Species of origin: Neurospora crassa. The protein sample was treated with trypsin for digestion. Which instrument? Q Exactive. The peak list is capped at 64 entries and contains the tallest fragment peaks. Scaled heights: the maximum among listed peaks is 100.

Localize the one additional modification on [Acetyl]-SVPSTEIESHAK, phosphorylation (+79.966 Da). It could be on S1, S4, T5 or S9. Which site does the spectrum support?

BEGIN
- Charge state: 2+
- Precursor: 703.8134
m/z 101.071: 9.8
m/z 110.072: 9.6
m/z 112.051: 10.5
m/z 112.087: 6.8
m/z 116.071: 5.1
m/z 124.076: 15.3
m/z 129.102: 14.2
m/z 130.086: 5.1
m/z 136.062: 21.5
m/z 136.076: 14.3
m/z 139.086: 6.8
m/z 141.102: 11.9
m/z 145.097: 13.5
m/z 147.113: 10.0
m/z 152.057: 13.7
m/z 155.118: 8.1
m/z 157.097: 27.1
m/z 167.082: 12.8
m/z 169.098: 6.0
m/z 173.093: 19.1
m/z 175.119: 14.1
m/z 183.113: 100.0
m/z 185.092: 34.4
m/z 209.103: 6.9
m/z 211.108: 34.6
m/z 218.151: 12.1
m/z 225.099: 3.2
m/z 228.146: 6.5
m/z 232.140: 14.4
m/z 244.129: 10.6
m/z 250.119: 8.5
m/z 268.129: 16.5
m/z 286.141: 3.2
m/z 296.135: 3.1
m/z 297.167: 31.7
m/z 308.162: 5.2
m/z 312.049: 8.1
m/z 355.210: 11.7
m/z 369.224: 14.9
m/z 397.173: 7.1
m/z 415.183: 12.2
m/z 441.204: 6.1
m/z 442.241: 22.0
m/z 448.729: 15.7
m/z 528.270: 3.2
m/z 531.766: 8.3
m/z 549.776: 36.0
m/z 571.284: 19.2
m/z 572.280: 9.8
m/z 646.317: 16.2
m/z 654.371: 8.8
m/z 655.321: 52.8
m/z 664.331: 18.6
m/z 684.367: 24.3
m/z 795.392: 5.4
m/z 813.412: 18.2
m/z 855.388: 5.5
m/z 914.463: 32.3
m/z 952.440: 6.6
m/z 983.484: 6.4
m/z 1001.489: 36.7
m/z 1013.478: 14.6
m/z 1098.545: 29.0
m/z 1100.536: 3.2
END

The modification is placed on S1, which gives [Acetyl]-S[Phospho]VPSTEIESHAK. There is a fit between y10(2+) at 549.776, y9 at 1001.489 and y10 at 1098.545 and S1, and none between y10(2+) at 549.776, y9 at 1001.489 and y10 at 1098.545 and S4. Judged by y10(2+) at 549.776, y8 at 914.463 and y9 at 1001.489, the fit is to S1 and not to T5. The site that agrees with y10(2+) at 549.776, y8 at 914.463 and y9 at 1001.489 is S1 and not S9.

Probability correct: 99%
Assigned peaks:
y9 1001.49
y10(2+) 549.78
b2-H3PO4 211.11
y8 914.46
y10 1098.55
y6 684.37
y4 442.24
y5 571.28
y7 813.41
int PST-H2O 268.13
y8-H2O(2+) 448.73
y1-H2O 129.10
int PSTE 415.18
y2 218.15
y3 355.21
y1 147.11
immonium H 110.07
y9-H2O 983.48
b3-H3PO4 308.16
y1-NH3 130.09
int PST 286.14
int PSTEI 528.27
int SHA 296.14